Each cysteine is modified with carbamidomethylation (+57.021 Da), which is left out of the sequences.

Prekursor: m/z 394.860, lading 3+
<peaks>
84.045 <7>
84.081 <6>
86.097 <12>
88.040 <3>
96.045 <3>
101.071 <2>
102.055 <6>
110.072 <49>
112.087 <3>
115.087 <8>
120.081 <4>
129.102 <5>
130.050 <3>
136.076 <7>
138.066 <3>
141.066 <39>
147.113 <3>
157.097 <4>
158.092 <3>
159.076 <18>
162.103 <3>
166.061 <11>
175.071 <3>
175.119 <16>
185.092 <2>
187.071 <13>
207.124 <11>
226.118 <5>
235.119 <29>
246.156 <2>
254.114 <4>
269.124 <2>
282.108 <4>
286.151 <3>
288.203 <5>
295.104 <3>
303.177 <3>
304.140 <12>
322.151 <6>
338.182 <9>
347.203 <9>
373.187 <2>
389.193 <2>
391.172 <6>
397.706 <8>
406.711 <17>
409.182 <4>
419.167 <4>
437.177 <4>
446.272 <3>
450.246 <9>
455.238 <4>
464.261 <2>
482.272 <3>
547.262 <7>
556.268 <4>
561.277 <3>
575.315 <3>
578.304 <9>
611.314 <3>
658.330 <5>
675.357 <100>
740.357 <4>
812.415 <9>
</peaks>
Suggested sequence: ADSPHPQFQR - 99%
Mods: none
Monoisotopic mass: 1181.5578 Da
Explained intensity: 68%
Backbone bonds with an ion: 9 of 9
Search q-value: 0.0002
Protein match: Cystathionine beta-synthase (CBS, A0A671XCX4)
Species: Sparus aurata
Fragment matches: 84.045 [immonium Q-NH3] | 88.040 [immonium D] | 101.071 [immonium Q] | 110.072 [immonium H] | 112.087 [immonium R-NH3] | 120.081 [immonium F] | 157.097 [int SP-CO] | 158.092 [y1-NH3] | 159.076 [a2] | 175.119 [y1] | 185.092 [int SP] | 187.071 [b2] | 207.124 [int PH-CO] | 226.118 [int PQ] | 235.119 [int PH] | 286.151 [y2-NH3] | 303.177 [y2] | 304.140 [int SPH-H2O] | 322.151 [int SPH] | 338.182 [y5^2] | 373.187 [int PQF] | 406.711 [y6^2] | 437.177 [int DSPH] | 450.246 [y3] | 455.238 [y7^2] | 547.262 [y9-H2O^2] | 556.268 [y9^2] | 561.277 [y4-NH3] | 578.304 [y4] | 658.330 [y5-NH3] | 675.357 [y5] | 812.415 [y6]

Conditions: Organism: Sparus aurata. Proteins were proteolysed with trypsin. Spectra were acquired on Q Exactive.